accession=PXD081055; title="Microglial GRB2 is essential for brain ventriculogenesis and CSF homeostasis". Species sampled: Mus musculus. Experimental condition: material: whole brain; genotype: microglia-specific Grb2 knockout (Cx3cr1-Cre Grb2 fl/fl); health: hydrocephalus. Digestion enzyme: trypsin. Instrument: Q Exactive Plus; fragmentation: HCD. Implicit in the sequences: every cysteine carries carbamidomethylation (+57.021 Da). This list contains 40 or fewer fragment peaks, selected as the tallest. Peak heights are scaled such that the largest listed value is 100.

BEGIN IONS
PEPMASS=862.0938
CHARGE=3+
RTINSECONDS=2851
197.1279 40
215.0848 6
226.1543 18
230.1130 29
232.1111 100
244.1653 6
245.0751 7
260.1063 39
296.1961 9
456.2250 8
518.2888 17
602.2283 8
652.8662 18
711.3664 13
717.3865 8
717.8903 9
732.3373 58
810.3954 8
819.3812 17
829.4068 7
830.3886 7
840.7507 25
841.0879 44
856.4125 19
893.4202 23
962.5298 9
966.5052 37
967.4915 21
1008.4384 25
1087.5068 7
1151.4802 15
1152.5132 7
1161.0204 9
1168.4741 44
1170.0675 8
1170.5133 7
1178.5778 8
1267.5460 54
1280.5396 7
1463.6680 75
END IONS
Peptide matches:
1. TQPVREPSAPKLEGQM[Oxidation]GEDGNSIK, strong
Molecular formula: C107H178N32O40S
Calculated monoisotopic mass: 2583.2599 Da
Error: -0.1 ppm
Bond coverage: 7 of 23
Source protein: Neural cell adhesion molecule 1 (Ncam1, P13595)
Residues: 596-619
Species: Mus musculus
Residues whose order the peaks leave open: T1-Q2, P3-E6, P7-A9, P10-L12, G14-M16, G17-D19, G20-K24
Labelled peaks:
m/z 841.0879: parent-CH4SO+++ iso1
m/z 966.5052: b9
m/z 230.1130: b2
m/z 840.7507: parent-CH4SO+++
m/z 856.4125: parent-NH3+++
m/z 652.8662: b12++
m/z 518.2888: y5
m/z 819.3812: y8
m/z 1151.4802: y11
m/z 711.3664: b6
m/z 717.8903: b13++ iso1
m/z 717.3865: b13++
m/z 1280.5396: y12
Probably co-isolated: CVPVVCDSSQESEVK/2 at m/z 861.89, with b2 260.1063, b4 456.2250, y8 893.4202, y9 1008.4384, y10 1168.4741, y11 1267.5460, y13 1463.6680